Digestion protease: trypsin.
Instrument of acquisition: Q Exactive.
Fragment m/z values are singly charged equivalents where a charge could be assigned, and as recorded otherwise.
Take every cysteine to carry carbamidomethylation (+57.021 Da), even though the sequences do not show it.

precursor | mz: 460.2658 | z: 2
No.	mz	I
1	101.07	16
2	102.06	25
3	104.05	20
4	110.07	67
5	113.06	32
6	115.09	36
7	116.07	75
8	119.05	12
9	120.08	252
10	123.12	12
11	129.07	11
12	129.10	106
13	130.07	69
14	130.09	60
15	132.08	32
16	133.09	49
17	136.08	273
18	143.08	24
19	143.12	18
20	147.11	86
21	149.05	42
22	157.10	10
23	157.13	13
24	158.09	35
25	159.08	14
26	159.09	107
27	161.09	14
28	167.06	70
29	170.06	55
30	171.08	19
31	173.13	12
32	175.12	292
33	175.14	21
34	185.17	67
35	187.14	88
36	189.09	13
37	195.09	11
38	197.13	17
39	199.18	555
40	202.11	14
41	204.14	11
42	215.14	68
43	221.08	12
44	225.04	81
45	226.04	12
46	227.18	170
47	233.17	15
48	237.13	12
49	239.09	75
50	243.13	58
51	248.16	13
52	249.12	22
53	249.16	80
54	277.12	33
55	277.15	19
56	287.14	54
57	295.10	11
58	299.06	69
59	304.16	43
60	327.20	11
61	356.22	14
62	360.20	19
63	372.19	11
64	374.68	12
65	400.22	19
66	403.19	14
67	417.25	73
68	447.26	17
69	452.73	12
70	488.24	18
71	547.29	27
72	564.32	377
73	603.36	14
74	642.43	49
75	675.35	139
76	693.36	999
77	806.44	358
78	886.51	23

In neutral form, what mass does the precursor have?
918.517 Da, which is the difference m/z − 1.00728 multiplied by 2.

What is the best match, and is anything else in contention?
LLEFLER (0.99)

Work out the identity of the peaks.
102.06 (Imm-E) | 120.08 (Imm-F) | 158.09 (y1-NH3) | 175.12 (y1) | 199.18 (a2) | 215.14 (internal LE-CO) | 227.18 (b2) | 243.13 (internal LE) | 249.12 (internal EF-CO) | 277.12 (internal EF) | 287.14 (y2-NH3) | 304.16 (y2) | 356.22 (b3) | 400.22 (y3-NH3) | 417.25 (y3) | 547.29 (y4-NH3) | 564.32 (y4) | 675.35 (y5-H2O) | 693.36 (y5) | 806.44 (y6)